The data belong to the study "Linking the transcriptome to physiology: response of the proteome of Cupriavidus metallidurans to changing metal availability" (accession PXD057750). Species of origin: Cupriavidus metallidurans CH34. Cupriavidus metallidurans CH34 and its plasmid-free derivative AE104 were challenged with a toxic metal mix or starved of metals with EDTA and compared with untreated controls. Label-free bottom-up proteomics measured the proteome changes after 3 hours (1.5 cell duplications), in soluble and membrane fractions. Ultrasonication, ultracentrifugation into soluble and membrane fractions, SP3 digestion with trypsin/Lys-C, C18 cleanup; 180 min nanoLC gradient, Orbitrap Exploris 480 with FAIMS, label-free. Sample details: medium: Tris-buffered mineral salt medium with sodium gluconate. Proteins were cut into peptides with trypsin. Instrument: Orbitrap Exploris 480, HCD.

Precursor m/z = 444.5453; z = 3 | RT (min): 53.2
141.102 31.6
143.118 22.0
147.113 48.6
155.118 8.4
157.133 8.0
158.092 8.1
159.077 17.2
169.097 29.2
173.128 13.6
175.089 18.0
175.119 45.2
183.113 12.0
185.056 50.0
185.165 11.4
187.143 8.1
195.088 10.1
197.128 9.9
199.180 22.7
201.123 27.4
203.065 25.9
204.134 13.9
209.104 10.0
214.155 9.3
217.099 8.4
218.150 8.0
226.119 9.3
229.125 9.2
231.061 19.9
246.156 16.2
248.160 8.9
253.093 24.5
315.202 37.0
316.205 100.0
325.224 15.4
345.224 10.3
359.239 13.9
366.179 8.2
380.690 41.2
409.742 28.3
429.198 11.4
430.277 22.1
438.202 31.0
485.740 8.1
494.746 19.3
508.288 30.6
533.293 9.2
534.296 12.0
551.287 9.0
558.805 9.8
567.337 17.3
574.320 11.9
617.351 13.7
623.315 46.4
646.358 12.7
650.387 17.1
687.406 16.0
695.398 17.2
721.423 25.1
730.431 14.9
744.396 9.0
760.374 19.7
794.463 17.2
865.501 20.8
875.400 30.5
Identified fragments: 175.12 -> y1, 246.16 -> y2, 345.22 -> y3, 508.29 -> y4, 623.32 -> y5, 760.37 -> y6, 380.69 -> y6^2, 875.40 -> y7, 438.20 -> y7^2, 494.75 -> y8^2, 551.29 -> y9^2, 231.06 -> b2, 158.09 -> y1-NH3, 429.20 -> y7-H2O^2, 485.74 -> y8-H2O^2, 203.07 -> a2, 366.18 -> IDH internal
Candidates, best first:
1. DDLIDHDYVAR (99%)
Modified residues: none; Chemical formula: C57H86N16O21; Theoretical neutral mass: 1330.6153 Da; Intensity explained: 30%; Bond coverage: 9 of 10; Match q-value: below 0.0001; From protein: Molybdopterin oxidoreductase (Rmet_3151, Q1LIK3); Protein positions: 235-245